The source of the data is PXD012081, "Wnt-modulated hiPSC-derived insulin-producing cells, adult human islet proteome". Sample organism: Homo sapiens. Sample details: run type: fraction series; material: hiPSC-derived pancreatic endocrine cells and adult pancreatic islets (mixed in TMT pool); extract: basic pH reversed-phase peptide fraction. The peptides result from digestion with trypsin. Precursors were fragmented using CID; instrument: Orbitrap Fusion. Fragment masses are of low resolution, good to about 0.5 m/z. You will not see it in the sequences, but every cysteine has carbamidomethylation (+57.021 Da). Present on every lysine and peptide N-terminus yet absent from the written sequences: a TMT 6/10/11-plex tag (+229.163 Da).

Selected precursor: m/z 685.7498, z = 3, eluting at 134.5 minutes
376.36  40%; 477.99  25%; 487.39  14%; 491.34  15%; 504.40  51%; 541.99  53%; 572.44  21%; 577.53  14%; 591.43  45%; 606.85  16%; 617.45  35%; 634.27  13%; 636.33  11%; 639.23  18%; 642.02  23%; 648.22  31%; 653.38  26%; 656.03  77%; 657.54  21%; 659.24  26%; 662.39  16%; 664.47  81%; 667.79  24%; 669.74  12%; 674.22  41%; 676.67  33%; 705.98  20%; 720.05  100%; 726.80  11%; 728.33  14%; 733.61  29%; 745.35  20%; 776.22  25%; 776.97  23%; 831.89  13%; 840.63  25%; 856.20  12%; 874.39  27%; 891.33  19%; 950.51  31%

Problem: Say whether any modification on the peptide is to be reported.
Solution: No, there is none to report.

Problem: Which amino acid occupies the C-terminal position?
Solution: Lysine, written K.

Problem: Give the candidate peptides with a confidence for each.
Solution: VRQLVEQVEQIQK - 99%

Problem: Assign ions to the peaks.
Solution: y(1) 376.36, y(2) 504.40, y(3) 617.45, y(4) 745.35, y(5) 874.39, b(6)²⁺ 477.99, b(7)²⁺ 541.99, b(8)²⁺ 591.43, b(9)²⁺ 656.03, b(10)²⁺ 720.05, b(12)²⁺ 840.63, y(6)²⁺ or y(2)-NH3 487.39